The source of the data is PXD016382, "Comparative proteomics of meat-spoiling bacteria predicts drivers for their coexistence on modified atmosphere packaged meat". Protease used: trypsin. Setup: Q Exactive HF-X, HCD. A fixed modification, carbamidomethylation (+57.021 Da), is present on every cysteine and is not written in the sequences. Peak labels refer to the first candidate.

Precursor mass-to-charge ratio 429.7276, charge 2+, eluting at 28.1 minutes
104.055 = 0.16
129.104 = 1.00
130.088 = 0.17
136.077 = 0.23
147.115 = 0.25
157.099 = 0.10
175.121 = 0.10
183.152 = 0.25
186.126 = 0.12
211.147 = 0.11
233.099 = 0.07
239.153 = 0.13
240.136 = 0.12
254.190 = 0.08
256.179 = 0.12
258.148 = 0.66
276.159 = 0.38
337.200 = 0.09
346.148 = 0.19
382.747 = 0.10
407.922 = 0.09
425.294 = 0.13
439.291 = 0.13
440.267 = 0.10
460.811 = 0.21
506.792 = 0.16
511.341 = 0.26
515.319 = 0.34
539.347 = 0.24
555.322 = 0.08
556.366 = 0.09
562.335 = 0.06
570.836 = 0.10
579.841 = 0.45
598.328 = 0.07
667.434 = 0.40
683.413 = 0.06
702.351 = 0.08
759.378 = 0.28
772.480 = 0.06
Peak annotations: 129.104 [a2], 130.088 [y1-17], 136.077 [imm Y], 147.115 [y1], 157.099 [b2], 258.148 [y2-17], 702.351 [y5], 759.378 [y6]
ID: VGYTYQK - 80%
Neutral mass: 857.441 Da